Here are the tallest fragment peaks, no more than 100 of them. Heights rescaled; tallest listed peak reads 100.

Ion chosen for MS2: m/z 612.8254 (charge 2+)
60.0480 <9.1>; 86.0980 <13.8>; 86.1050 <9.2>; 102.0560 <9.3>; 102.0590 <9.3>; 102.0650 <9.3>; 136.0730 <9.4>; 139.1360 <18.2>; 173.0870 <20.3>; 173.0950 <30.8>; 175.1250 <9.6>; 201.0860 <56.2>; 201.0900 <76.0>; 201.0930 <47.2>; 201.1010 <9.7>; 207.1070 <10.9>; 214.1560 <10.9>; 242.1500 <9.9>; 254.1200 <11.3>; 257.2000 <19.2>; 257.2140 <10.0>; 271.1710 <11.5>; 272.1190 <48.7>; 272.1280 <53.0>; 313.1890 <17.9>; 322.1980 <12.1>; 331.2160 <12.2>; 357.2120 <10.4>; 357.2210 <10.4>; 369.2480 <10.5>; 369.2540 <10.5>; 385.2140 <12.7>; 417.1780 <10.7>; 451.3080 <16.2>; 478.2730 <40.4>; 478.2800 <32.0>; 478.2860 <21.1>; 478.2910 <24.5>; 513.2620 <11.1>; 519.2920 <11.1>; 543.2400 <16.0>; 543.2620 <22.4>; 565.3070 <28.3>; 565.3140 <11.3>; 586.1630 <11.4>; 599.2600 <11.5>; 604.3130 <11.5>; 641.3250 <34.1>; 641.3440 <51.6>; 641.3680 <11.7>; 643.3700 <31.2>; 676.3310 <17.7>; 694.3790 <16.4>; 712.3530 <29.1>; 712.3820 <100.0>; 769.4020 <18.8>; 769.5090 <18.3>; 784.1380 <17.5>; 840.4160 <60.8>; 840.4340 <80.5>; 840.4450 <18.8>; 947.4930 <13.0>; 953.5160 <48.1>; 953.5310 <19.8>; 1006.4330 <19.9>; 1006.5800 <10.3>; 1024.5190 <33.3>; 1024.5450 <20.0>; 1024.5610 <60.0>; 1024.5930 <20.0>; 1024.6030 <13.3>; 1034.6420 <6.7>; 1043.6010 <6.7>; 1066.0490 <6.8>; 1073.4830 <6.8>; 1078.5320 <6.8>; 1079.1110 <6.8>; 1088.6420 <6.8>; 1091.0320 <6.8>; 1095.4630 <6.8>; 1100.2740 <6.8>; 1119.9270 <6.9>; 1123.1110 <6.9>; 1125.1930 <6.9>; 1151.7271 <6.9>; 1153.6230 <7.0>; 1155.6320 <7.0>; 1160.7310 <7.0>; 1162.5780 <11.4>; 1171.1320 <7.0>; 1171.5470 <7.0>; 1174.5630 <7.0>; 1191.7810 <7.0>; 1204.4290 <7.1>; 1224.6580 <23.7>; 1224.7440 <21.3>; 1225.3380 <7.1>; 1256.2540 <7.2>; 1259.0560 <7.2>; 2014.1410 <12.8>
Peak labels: 86.0980 Imm-L/I, 102.0560 Imm-E, 136.0730 Imm-Y, 173.0950 a2, 201.0860 b2, 272.1280 b3, 313.1890 ALQ internal, 385.2140 b4, 478.2800 y4, 513.2620 b5, 604.3130 precursor-17(2+), 641.3440 y5, 712.3820 y6, 840.4340 y7, 953.5160 y8, 1024.5610 y9, 1153.6230 y10
Matches:
1. AEALQAYGVRF, 0.99
Mods: none
Elemental formula: C56H85N15O16
Intensity explained: 32%
Residues whose order the peaks leave open: G8-F11

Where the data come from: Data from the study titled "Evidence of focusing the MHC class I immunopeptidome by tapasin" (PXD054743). Sample: Homo sapiens. Non-denaturing cell lysis, MHC class I immunoaffinity purification with pan-HLA class I antibody W6/32, acid elution of peptides, fractionation into 9 peptide pools per line; DDA on a SCIEX TripleTOF 5600+. No enzymatic digestion preceded the measurement of these peptides. Run on TripleTOF 5600.